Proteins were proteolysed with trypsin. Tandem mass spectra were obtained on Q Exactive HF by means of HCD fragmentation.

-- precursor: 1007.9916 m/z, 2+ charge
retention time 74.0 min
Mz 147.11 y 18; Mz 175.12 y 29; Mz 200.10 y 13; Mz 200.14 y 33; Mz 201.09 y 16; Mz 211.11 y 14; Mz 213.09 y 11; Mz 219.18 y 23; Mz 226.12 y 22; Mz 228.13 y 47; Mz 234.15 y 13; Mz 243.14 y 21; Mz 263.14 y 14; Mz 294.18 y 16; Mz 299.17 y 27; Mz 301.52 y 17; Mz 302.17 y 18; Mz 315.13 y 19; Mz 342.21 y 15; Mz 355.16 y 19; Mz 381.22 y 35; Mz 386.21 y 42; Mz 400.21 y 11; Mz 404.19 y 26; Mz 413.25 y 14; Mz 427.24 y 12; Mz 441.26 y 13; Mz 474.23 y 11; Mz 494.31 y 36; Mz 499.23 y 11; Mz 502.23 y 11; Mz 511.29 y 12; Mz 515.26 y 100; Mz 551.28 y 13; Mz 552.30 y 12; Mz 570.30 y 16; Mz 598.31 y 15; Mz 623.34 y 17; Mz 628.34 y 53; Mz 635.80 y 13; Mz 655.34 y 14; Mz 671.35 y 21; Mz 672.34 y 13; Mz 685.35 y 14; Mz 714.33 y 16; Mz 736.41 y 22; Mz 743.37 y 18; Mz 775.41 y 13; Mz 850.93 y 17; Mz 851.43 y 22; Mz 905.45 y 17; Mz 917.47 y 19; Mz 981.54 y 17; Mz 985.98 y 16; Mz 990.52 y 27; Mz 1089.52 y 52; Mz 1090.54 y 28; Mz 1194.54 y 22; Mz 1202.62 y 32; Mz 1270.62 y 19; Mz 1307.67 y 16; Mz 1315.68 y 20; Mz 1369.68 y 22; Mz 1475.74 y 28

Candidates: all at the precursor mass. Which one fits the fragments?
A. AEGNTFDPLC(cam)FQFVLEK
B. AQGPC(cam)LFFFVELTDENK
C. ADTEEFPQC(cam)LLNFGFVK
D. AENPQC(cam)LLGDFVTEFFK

D (AENPQC(cam)LLGDFVTEFFK). The b and y ion matches total 2 for A, 3 for B, 1 for C and 12 for D.

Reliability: near certain, 99%
Annotated peaks: 147.11 y1 | 294.18 y2 | 570.30 y4 | 671.35 y5 | 917.47 y7 | 1089.52 y9 | 1202.62 y10 | 1315.68 y11 | 1475.74 y12 | 850.93 y14++ | 201.09 b2 | 315.13 b3 | 851.43 y14++ iso1